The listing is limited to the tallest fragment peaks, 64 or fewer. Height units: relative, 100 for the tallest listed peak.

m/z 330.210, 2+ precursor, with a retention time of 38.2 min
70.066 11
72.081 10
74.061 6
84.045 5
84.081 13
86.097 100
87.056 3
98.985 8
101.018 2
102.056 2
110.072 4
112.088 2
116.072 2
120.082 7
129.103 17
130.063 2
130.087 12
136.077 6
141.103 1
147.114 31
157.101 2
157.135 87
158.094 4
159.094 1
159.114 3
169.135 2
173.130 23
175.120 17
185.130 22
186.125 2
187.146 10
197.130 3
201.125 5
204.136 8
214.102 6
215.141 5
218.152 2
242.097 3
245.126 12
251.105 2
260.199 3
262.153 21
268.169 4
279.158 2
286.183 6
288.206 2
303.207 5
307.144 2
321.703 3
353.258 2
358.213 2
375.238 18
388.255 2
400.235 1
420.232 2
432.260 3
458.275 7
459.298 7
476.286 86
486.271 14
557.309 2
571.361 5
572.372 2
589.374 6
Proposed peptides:
1) SLGVVGK - 99%
Modifications: none
Molecular formula: C29H54N8O9
Calculated mass: 658.4014 Da
Share of listed intensity explained: 36%
Bond coverage: 4 of 6
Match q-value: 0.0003
Observed mass: 658.405 Da
Residues whose order the peaks leave open: S1-L2, G3-V4
What each peak is:
* 86.097 = imm. L/I
* 147.114 = y1
* 173.130 = a2
* 129.103 = y1-H2O
* 84.081 = imm. K-NH3
* 130.087 = y1-NH3
* 72.081 = imm. V
* 204.136 = y2
* 459.298 = y5
* 286.183 = y3-NH3
* 303.207 = y3
* 201.125 = b2
* 321.703 = p-NH3^2
* 186.125 = y2-H2O

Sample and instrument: The sample was obtained from Bombyx mori. Conditions of this sample: material: whole animal; time: egg, freshly laid (white); stage: egg. Proteins were proteolysed with trypsin. These are HCD spectra acquired on Orbitrap Exploris 480.